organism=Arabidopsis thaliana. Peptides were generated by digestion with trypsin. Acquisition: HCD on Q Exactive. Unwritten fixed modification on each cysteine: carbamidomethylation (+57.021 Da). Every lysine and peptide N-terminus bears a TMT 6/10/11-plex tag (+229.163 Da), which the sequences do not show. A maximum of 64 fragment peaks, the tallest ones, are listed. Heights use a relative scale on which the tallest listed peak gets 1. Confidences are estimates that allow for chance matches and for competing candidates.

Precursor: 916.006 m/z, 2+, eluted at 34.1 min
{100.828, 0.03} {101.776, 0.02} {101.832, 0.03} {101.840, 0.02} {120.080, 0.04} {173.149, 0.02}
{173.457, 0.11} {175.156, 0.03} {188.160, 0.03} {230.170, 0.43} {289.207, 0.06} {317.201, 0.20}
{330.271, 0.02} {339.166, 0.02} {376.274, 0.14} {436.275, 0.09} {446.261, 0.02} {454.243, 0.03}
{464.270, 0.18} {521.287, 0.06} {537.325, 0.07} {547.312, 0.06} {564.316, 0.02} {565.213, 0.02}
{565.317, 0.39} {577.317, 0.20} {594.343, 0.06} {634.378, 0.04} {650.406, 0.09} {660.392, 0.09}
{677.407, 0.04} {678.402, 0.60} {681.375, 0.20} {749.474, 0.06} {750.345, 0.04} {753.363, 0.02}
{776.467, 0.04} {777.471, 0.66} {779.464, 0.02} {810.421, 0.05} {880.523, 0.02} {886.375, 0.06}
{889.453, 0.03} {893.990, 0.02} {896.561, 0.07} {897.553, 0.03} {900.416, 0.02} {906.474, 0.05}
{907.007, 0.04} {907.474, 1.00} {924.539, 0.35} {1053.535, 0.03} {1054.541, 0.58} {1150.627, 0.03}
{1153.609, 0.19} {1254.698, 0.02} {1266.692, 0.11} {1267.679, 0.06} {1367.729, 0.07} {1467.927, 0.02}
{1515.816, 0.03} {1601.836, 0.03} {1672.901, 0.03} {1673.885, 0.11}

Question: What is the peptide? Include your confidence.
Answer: SFTLVFPESW[Dioxidation]K
ID confidence: 90%

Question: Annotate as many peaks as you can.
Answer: 120.080 Imm-F | 230.170 intact tag | 289.207 a1 | 317.201 b1 | 376.274 y1 | 436.275 a2 | 446.261 b2-H2O | 454.243 y5²⁺ | 464.270 b2 | 537.325 a3 | 547.312 b3-H2O | 565.317 b3 | 594.343 y2 | 650.406 a4 | 660.392 b4-H2O | 678.402 b4 | 681.375 y3 | 749.474 a5 | 777.471 b5 | 810.421 y4 | 889.453 y5-H2O | 907.007 parent-H2O²⁺ | 907.474 y5 | 924.539 b6 | 1054.541 y6 | 1150.627 b8 | 1153.609 y7 | 1266.692 y8 | 1367.729 y9

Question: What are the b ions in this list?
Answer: b1, b2, b3, b4, b5, b6 and b8.

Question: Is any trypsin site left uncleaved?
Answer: There are none.